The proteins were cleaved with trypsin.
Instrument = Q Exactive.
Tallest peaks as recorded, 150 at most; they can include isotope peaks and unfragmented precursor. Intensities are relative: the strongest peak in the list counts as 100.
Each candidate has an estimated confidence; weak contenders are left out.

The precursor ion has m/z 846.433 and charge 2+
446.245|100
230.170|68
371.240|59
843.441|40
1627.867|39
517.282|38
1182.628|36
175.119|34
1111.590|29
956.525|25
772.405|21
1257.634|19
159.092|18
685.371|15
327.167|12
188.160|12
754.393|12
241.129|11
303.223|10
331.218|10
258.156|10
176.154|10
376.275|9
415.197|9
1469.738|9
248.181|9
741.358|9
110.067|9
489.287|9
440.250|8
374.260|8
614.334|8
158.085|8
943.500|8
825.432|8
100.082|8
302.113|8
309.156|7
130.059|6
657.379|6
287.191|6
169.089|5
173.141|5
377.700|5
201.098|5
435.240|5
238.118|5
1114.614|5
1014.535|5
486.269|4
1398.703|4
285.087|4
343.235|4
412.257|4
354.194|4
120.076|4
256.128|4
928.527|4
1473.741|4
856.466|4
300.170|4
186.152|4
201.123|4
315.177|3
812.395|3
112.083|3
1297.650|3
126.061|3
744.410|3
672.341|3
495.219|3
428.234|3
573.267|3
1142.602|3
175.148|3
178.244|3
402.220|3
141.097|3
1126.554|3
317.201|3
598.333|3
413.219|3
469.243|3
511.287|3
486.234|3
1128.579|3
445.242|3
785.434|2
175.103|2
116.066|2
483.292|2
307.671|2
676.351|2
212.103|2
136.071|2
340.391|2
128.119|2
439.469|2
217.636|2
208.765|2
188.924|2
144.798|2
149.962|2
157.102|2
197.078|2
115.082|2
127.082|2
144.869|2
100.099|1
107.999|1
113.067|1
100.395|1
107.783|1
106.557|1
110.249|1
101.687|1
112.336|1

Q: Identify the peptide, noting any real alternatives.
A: (tmt)-TDAPASALWDIM(ox)R
Match probability: 99%

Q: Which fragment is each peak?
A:
175.119,y1
435.240,y3
331.218,b1
446.245,b2
517.282,b3
614.334,b4
685.371,b5
772.405,b6
843.441,b7
956.525,b8
1142.602,b9
1257.634,b10
258.156,y2-CH4SO
371.240,y3-CH4SO
486.269,y4-CH4SO
672.341,y5-CH4SO
785.434,y6-CH4SO
856.466,y7-CH4SO
943.500,y8-CH4SO
1014.535,y9-CH4SO
1111.590,y10-CH4SO
1182.628,y11-CH4SO
1297.650,y12-CH4SO
428.234,b2-H2O
754.393,b6-H2O
825.432,b7-H2O
303.223,a1
489.287,a3
657.379,a5
744.410,a6
928.527,a8
1114.614,a9
238.118,int. PAS-H2O
256.128,int. PAS
327.167,int. APAS
415.197,int. LWD
440.250,int. PASAL
486.234,int. ALWD
159.092,imm(W)
230.170,intact tag

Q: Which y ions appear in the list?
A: y1 and y3.

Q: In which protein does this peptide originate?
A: tRNA (guanine(26)-N(2))-dimethyltransferase (TRMT1, Q9NXH9), residues 488 to 500.